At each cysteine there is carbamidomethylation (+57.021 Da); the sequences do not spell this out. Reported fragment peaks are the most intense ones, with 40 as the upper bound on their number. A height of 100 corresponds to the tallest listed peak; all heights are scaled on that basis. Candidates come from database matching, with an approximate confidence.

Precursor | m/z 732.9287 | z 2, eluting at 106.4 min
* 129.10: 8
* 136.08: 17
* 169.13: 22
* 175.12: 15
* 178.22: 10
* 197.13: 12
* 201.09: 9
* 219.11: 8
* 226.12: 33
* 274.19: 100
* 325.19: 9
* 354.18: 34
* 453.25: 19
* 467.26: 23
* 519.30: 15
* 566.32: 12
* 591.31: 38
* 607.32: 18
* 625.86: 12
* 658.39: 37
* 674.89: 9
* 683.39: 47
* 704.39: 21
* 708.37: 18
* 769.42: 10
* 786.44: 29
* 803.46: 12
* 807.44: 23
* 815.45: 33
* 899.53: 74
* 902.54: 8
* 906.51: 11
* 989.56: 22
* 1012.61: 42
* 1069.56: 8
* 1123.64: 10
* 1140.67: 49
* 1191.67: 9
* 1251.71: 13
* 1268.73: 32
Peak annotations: {"y1": 175.12, "y2": 274.19, "y6": 658.39, "y7": 786.44, "y8": 899.53, "y9": 1012.61, "y10": 1140.67, "y11": 1268.73, "y12++": 683.39, "b2": 197.13, "b3": 325.19, "b4": 453.25, "b5": 566.32, "b11": 1191.67, "y7-NH3": 769.42, "y10-NH3": 1123.64, "y11-NH3": 1251.71, "y11-H2O++": 625.86, "y12-NH3++": 674.89, "a2": 169.13, "PQ internal": 226.12, "PQQ internal": 354.18, "PQQI internal": 467.26}
Peptide: VPQQILQGLVDVR
ID confidence: confident, 99%
Molecular formula: C65H113N19O19
Share of listed intensity explained: 70%
Backbone bonds with an ion: 9 of 12
From protein: Monoacylglycerol lipase ABHD6 (ABHD6, Q9BV23)
Observed mass: 1463.843 Da

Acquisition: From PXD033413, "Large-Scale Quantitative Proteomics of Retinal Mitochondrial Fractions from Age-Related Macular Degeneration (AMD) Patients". The sample was prepared from Homo sapiens. Protease for the digest: trypsin. The measurements were made on Orbitrap Fusion Lumos.